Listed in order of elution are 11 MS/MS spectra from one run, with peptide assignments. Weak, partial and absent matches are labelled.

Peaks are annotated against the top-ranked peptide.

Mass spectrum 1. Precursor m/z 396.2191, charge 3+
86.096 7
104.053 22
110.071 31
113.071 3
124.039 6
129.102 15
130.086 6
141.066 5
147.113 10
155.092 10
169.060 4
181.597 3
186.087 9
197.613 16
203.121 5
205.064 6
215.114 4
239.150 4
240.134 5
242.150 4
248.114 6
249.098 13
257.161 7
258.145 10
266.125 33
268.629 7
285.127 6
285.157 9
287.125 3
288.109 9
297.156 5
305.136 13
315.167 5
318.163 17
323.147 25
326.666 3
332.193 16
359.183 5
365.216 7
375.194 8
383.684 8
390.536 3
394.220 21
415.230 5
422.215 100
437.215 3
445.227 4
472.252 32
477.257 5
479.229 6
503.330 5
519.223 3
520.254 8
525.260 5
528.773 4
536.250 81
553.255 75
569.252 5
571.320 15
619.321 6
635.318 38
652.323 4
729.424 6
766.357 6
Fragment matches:
| m/z | ion |
|---|---|
| 147.113 | y1+ +K |
| 332.193 | y5++ |
| 257.161 | b2+ +QK |
| 394.220 | b3+ +H |
| 197.613 | b3++ |
| 129.102 | y1-H2O+ |
| 130.086 | y1-NH3+ |
| 258.145 | y2-NH3+ |
| 239.150 | b2-H2O+ |
| 240.134 | b2-NH3+ |
| 619.321 | b5-NH3+ |
| 86.096 | imm(L/I) |
| 104.053 | imm(M) |
| 110.071 | imm(H) |
Plausible peptides:
#1 QKHELKM[+15.9949]QK at M+1 (almost certain, 98%)
Calculated monoisotopic mass: 1184.6336 Da
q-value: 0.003
Source protein: Rho guanine nucleotide exchange factor 10 (ARHGEF10, O15013)
Location: 340-348

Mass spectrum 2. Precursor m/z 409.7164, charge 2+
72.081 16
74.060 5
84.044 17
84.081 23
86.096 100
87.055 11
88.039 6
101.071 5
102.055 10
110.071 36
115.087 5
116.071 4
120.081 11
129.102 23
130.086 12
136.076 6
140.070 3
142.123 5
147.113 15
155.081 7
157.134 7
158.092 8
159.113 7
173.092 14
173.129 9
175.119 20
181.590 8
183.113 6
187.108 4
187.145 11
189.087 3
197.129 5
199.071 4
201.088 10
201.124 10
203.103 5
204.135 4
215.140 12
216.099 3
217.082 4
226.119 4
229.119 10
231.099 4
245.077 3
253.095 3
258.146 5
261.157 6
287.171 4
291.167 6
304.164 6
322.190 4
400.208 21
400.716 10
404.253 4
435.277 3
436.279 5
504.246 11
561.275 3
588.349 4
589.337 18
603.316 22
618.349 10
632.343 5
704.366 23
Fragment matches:
| m/z | ion |
|---|---|
| 147.113 | y1+ +K |
| 204.135 | y2+ +G |
| 291.167 | y3+ +S |
| 404.253 | y4+ +L |
| 618.349 | y6+ +DV |
| 201.088 | b2+ +AE |
| 129.102 | y1-H2O+ |
| 130.086 | y1-NH3+ |
| 187.108 | y2-NH3+ |
| 173.092 | a2+ |
| 400.716 | prec-H2O++ |
| 258.146 | internal LSG |
| 72.081 | imm(V) |
| 84.044 | imm(E-H2O) |
| 84.081 | imm(K-NH3) |
| 86.096 | imm(L/I) |
| 88.039 | imm(D) |
| 102.055 | imm(E) |
Plausible peptides:
#1 AEDVLSGK (more likely than not, 70%)

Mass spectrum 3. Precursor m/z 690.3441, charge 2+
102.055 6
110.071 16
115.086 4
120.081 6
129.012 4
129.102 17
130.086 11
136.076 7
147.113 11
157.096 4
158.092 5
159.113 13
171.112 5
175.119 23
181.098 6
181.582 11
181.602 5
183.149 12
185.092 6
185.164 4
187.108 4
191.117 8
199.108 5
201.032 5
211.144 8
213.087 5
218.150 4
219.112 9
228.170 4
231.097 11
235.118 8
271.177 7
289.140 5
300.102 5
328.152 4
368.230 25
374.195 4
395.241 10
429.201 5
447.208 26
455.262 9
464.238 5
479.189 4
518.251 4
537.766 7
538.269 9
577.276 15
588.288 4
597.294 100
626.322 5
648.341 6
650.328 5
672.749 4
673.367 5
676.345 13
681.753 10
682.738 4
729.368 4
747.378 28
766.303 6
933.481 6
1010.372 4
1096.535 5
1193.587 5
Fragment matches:
| m/z | ion |
|---|---|
| 447.208 | y4+ |
| 518.251 | y5+ +A |
| 1096.535 | y11+ |
| 1193.587 | y12+ +P |
| 597.294 | y12++ |
| 187.108 | b2+ +SV |
| 626.322 | b7+ |
| 933.481 | b10+ +HVA |
| 102.055 | y1-H2O+ |
| 231.097 | y2-H2O+ |
| 429.201 | y4-H2O+ |
| 588.288 | y12-H2O++ |
| 159.113 | a2+ |
| 328.152 | internal PTE |
| 577.276 | internal PPSASH |
| 110.071 | imm(H) |
Plausible peptides:
#1 SVPPSASHVAPTET (more likely than not, 70%)

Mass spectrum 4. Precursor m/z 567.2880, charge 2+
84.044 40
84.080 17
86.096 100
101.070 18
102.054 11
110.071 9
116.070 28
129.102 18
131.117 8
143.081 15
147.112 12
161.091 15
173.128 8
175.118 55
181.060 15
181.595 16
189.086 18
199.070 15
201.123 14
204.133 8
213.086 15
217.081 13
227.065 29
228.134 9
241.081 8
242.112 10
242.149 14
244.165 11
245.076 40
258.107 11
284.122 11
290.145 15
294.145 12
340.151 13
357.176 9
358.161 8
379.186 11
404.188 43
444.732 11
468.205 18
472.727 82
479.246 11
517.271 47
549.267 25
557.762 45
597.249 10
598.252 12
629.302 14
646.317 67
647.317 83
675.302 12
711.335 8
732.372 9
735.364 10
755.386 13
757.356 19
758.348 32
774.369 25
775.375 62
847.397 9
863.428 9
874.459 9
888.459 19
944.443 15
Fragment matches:
| m/z | ion |
|---|---|
| 147.112 | y1+ +K |
| 204.133 | y2+ +G |
| 775.375 | y7+ |
| 874.459 | y8+ +V |
| 129.102 | y1-H2O+ |
| 629.302 | y6-NH3+ |
| 758.348 | y7-NH3+ |
| 379.186 | y7-H2O++ |
| 479.246 | y9-H2O++ |
| 242.112 | b3-H2O+ |
| 84.044 | imm(E-H2O) |
| 84.080 | imm(K-NH3) |
| 86.096 | imm(L/I) |
| 102.054 | imm(E) |
Plausible peptides:
#1 ASTVEALEEGK (about even, 45%)

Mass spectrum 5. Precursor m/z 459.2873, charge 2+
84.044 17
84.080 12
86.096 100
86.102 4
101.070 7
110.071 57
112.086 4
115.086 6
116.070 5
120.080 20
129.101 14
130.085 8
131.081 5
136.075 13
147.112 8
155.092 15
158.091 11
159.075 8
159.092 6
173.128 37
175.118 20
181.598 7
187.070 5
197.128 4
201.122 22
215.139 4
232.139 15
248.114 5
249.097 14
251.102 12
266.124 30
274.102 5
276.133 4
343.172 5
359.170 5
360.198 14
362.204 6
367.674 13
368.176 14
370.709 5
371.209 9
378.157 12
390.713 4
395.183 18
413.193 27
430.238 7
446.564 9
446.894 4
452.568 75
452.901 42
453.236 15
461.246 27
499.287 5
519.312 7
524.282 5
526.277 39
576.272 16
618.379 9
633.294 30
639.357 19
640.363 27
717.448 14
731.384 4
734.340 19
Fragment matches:
| m/z | ion |
|---|---|
| 147.112 | y1+ +K |
| 519.312 | y5+ |
| 618.379 | y6+ +V |
| 717.448 | y7+ +V |
| 201.122 | b2+ +SL |
| 129.101 | y1-H2O+ |
| 130.085 | y1-NH3+ |
| 173.128 | a2+ |
| 84.080 | imm(K-NH3) |
| 86.096 | imm(L/I) |
Plausible peptides:
#1 SLVVTATVK (more likely than not, 70%)

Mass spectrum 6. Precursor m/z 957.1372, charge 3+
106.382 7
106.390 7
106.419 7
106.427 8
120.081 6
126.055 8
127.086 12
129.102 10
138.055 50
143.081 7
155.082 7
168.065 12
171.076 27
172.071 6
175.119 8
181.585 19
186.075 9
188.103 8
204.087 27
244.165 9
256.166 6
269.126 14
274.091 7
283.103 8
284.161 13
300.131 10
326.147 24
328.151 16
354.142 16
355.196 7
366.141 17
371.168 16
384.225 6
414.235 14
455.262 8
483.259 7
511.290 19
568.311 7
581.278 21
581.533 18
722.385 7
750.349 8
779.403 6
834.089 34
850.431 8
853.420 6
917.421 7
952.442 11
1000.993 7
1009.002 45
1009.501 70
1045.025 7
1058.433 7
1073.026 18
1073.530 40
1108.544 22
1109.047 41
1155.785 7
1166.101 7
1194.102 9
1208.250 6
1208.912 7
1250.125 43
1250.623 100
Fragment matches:
| m/z | ion |
|---|---|
| 244.165 | y2+ +PK |
| 414.235 | y4+ +P[+15.9949]G |
| 511.290 | y5+ +P |
| 568.311 | y6+ +G |
| 722.385 | y8+ +PG |
| 779.403 | y9+ +G |
| 850.431 | y19++ |
| 1009.002 | y22++ +P[+15.9949]GF |
| 1073.026 | y24++ +GA |
| 1108.544 | y25++ +A |
| 1250.125 | y28++ +P[+15.9949]GI |
| 300.131 | b4+ |
| 371.168 | b5+ +A |
| 853.420 | b11+ |
| 129.102 | y1-H2O+ |
| 284.161 | y3-NH3+ |
| 283.103 | b4-NH3+ |
| 354.142 | b5-NH3+ |
| 269.126 | internal GPGG |
| 355.196 | internal AP[+15.9949]GI |
| 483.259 | internal P[+15.9949]GIAGA |
| 120.081 | imm(F) |
| 1009.501 | y22++ isotope |
| 1073.530 | y24++ isotope |
| 1109.047 | y25++ isotope |
| 1250.623 | y28++ isotope |
Plausible peptides:
#1 GANGAP[+15.9949]GIAGAP[+15.9949]GFP[+15.9949]GARGPSGPQGPGGPP[+15.9949]GPK (less likely, 35%)

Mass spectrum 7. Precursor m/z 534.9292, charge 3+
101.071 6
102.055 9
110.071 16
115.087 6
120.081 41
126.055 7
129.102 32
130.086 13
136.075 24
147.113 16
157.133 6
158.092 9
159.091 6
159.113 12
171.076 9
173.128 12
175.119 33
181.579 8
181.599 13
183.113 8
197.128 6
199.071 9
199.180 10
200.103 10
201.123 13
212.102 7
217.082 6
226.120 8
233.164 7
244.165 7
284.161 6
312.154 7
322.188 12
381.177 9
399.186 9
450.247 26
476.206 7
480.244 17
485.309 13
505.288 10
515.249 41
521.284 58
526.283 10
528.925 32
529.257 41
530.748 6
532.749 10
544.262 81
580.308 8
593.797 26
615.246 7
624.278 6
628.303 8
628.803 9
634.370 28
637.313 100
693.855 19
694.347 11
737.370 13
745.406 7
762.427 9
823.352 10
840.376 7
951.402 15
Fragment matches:
| m/z | ion |
|---|---|
| 175.119 | y1+ +R |
| 322.188 | y2+ +F |
| 450.247 | y3+ +Q |
| 521.284 | y4+ +A |
| 634.370 | y5+ +L |
| 762.427 | y6+ +Q |
| 544.262 | y9++ +SSE[+21.9819] |
| 593.797 | y10++ +V |
| 637.313 | y11++ +S |
| 693.855 | y12++ +I |
| 737.370 | y13++ +S |
| 217.082 | b2+ +ES |
| 158.092 | y1-NH3+ |
| 745.406 | y6-NH3+ |
| 628.303 | y11-H2O++ |
| 628.803 | y11-NH3++ |
| 199.071 | b2-H2O+ |
| 312.154 | b3-H2O+ |
| 399.186 | b4-H2O+ |
| 823.352 | b8-H2O+ |
| 951.402 | b9-H2O+ |
| 102.055 | a1+ |
| 528.925 | prec-H2O+++ |
| 529.257 | prec-NH3+++ |
| 173.128 | internal SI-CO |
| 183.113 | internal SI-H2O |
| 200.103 | internal AQ |
| 201.123 | internal SI |
| 101.071 | imm(Q) |
| 120.081 | imm(F) |
Plausible peptides:
#1 ESISVSSEQLAQFR and a sodium ion in place of a proton (+21.982 Da), position not fixed by the fragments (highly likely, 90%)
Source protein: Carbonic anhydrase 1 (CA1, P00915)
Location: 215-228

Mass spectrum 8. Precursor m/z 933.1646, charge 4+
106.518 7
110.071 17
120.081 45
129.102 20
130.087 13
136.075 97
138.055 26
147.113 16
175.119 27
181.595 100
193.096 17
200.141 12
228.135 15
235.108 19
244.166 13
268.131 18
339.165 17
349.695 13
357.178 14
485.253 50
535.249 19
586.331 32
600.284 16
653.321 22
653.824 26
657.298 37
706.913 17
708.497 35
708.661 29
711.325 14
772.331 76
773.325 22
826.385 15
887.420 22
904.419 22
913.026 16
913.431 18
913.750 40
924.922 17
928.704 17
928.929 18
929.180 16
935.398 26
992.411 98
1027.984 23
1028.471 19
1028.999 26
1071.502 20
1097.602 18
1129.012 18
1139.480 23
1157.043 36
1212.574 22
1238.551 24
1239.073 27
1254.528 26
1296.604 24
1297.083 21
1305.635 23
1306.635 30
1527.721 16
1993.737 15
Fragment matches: nothing assigned
Plausible peptides: no confident match

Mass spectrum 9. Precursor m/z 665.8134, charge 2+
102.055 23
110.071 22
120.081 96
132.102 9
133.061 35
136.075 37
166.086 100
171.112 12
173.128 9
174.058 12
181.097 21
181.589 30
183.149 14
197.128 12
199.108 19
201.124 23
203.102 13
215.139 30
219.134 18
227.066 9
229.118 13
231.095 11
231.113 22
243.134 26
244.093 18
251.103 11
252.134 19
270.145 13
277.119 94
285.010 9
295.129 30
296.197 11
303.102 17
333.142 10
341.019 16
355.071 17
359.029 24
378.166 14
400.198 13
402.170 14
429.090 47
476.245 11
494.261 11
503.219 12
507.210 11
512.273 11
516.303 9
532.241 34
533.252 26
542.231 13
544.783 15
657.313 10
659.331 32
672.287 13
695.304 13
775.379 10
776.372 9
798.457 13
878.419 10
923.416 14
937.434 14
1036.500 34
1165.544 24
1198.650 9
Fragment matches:
| m/z | ion |
|---|---|
| 166.086 | y1+ +F |
| 295.129 | y2+ +E |
| 672.287 | y5+ +DYV |
| 243.134 | b2+ +EL |
| 512.273 | b5+ +PTA |
| 937.434 | b8+ +FDY |
| 1036.500 | b9+ +V |
| 1165.544 | b10+ +E |
| 277.119 | y2-H2O+ |
| 494.261 | b5-H2O+ |
| 102.055 | a1+ |
| 215.139 | a2+ |
| 171.112 | internal PT-CO |
| 181.097 | internal PT-H2O |
| 199.108 | internal PT |
| 201.124 | internal VE-CO |
| 229.118 | internal VE |
| 252.134 | internal PTA-H2O |
| 270.145 | internal PTA |
| 378.166 | internal DYV |
| 507.210 | internal DYVE |
| 532.241 | internal PTAFD |
| 695.304 | internal PTAFDY |
| 120.081 | imm(F) |
| 136.075 | imm(Y) |
Plausible peptides:
#1 ELPTAFDYVEF (almost certain, 99%)
Calculated monoisotopic mass: 1329.6129 Da
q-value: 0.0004
Source protein: Spectrin alpha chain, non-erythrocytic 1 (SPTAN1, Q13813)
Location: 2455-2465
Cleavage: one end was not made by the enzyme

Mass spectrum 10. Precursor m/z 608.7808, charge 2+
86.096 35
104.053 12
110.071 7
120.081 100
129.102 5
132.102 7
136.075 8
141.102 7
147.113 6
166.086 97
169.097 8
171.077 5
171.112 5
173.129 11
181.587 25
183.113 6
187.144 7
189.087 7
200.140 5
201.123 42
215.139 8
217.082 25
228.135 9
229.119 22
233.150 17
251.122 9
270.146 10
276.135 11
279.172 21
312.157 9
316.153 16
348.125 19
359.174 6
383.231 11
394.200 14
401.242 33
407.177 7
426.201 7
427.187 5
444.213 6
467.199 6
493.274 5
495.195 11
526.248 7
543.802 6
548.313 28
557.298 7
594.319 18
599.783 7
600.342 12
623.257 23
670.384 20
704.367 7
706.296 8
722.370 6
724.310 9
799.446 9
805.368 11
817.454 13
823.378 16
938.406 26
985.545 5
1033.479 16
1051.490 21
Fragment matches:
| m/z | ion |
|---|---|
| 166.086 | y1+ +F |
| 279.172 | y2+ +L |
| 394.200 | y3+ +D |
| 493.274 | y4+ +V |
| 594.319 | y5+ +T |
| 722.370 | y6+ +Q |
| 217.082 | b2+ +TD |
| 348.125 | b3+ +M |
| 495.195 | b4+ +F |
| 623.257 | b5+ +Q |
| 724.310 | b6+ +T |
| 823.378 | b7+ +V |
| 938.406 | b8+ +D |
| 1051.490 | b9+ +L |
| 704.367 | y6-H2O+ |
| 706.296 | b6-H2O+ |
| 805.368 | b7-H2O+ |
| 1033.479 | b9-H2O+ |
| 189.087 | a2+ |
| 467.199 | a4+ |
| 599.783 | prec-H2O++ |
| 173.129 | internal TV-CO |
| 183.113 | internal TV-H2O |
| 201.123 | internal TV |
| 229.119 | internal DL |
| 276.135 | internal FQ |
| 316.153 | internal TVD |
| 407.177 | internal MFQ |
| 444.213 | internal QTVD |
| 86.096 | imm(L/I) |
| 104.053 | imm(M) |
| 120.081 | imm(F) |
Plausible peptides:
#1 TDMFQTVDLF (almost certain, 99%)
Calculated monoisotopic mass: 1215.5482 Da
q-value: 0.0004
Source protein: Transgelin (TAGLN, Q01995)
Location: 109-118
Cleavage: one end was not made by the enzyme

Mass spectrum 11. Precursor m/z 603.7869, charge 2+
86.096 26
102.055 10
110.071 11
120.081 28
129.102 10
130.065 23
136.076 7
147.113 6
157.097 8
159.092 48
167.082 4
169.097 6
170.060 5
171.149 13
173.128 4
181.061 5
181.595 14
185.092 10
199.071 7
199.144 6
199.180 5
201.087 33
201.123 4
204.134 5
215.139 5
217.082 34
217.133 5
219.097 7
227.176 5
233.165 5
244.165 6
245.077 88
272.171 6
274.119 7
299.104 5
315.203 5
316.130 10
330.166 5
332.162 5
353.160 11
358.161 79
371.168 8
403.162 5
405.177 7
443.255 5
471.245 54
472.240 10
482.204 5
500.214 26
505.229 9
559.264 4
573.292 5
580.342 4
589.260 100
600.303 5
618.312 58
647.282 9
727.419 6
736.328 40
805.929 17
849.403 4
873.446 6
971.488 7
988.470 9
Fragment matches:
| m/z | ion |
|---|---|
| 219.097 | y2+ +EA |
| 405.177 | y3+ +W |
| 589.260 | y5+ +PS |
| 736.328 | y6+ +F |
| 849.403 | y7+ +L |
| 245.077 | b2+ +DE |
| 358.161 | b3+ +L |
| 471.245 | b4+ +L |
| 618.312 | b5+ +F |
| 988.470 | b8+ +PSW |
| 201.087 | y2-H2O+ |
| 600.303 | b5-H2O+ |
| 217.082 | a2+ |
| 330.166 | a3+ |
| 157.097 | internal PS-CO |
| 167.082 | internal PS-H2O |
| 185.092 | internal PS |
| 199.180 | internal LL-CO |
| 227.176 | internal LL |
| 274.119 | internal SW |
| 316.130 | internal WE |
| 332.162 | internal FPS |
| 353.160 | internal PSW-H2O |
| 371.168 | internal PSW |
| 403.162 | internal SWE |
| 500.214 | internal PSWE |
| 86.096 | imm(L/I) |
| 102.055 | imm(E) |
| 120.081 | imm(F) |
| 159.092 | imm(W) |
Plausible peptides:
#1 DELLFPSWEA (almost certain, 99%)
Calculated monoisotopic mass: 1205.5605 Da
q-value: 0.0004
Source protein: Collagen alpha-1(XVIII) chain (COL18A1, P39060)
Location: 1647-1656
Cleavage: one end was not made by the enzyme

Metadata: The sample analysed here came from Homo sapiens. Sample conditions: material: sural nerve tissue, fresh frozen; extract: RIPA buffer then 8 M urea, Bullet Blender; dose: 10000 µg tissue. The digest was prepared with trypsin. The instrument in this experiment was Orbitrap Eclipse; ions were fragmented by HCD.